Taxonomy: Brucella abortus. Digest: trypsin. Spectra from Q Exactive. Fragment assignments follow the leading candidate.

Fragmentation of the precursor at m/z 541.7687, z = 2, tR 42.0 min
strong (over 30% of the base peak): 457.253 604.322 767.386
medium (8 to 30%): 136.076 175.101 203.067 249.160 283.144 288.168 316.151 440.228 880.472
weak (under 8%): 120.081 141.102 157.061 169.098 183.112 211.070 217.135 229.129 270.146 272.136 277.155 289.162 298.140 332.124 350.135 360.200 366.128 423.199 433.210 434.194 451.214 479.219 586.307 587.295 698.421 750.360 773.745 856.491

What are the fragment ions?
  289.16 y2 +NR
  360.20 y3 +A
  457.25 y4 +P
  229.13 y4²⁺
  604.32 y5 +F
  767.39 y6 +Y
  880.47 y7 +L
  203.07 b2 +SD
  316.15 b3 +L
  479.22 b4 +Y
  272.14 y2-NH3
  440.23 y4-NH3
  587.30 y5-NH3
  750.36 y6-NH3
  298.14 b3-H2O
  141.10 internal-PA-CO
  169.10 internal-PA
  249.16 internal-LY-CO
  277.16 internal-LY
  120.08 imm. F
  136.08 imm. Y

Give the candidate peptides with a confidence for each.
SDLYFPANR
Confidence: 0.99